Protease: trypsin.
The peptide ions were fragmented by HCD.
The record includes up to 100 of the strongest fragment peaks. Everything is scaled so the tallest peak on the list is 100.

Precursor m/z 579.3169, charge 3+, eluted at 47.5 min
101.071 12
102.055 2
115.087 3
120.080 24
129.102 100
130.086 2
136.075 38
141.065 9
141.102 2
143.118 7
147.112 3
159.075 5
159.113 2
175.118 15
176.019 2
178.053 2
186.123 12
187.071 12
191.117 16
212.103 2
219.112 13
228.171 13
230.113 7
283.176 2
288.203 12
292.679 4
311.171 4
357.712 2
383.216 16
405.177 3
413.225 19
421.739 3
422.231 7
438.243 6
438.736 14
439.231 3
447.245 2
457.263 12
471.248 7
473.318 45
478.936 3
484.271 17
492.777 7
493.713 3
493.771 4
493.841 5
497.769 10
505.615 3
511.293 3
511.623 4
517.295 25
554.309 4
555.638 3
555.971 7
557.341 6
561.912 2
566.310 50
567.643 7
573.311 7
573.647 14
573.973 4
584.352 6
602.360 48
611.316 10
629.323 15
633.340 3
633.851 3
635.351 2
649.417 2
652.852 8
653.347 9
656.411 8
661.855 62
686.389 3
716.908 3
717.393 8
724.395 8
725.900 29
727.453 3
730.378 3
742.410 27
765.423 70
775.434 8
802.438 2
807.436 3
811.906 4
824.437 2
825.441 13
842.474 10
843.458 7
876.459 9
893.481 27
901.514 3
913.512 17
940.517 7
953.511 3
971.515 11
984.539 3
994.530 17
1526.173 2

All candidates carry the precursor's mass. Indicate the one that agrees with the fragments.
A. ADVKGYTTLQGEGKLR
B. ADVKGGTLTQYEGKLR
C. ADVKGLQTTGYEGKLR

B
Series b and y, matched ions: 10 for A, 21 for B and 14 for C.

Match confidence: high
Explained peaks:
immonium Q	101.07
immonium E	102.06
immonium Y	136.08
a2+	159.08
y1+	175.12
KG internal	186.12
b2+	187.07
TQ-H2O internal	212.10
VK internal	228.17
TQ internal	230.11
y2+	288.20
y5-H2O++	292.68
y6++	383.22
b9-H2O++	413.23
b9++	422.23
y7-H2O++	438.24
y7-NH3++	438.74
y7++	447.25
y4+	473.32
y13+++	484.27
y8++	497.77
y14+++	517.30
y9++	554.31
y15+++	555.64
precursor-H2O+++	573.31
precursor-H2O+++ iso1	573.65
y5-H2O+	584.35
y5+	602.36
b7-H2O+	611.32
b7+	629.32
y11++	633.34
y12-H2O++	652.85
y12-NH3++	653.35
y12++	661.86
y13-NH3++	717.39
b8-H2O+	724.40
y13++	725.90
b8+	742.41
y6+	765.42
y14++	775.43
y15-NH3++	824.44
b9-H2O+	825.44
b9+	843.46
y7-NH3+	876.46
y7+	893.48
b10-H2O+	953.51
b10+	971.52
y8+	994.53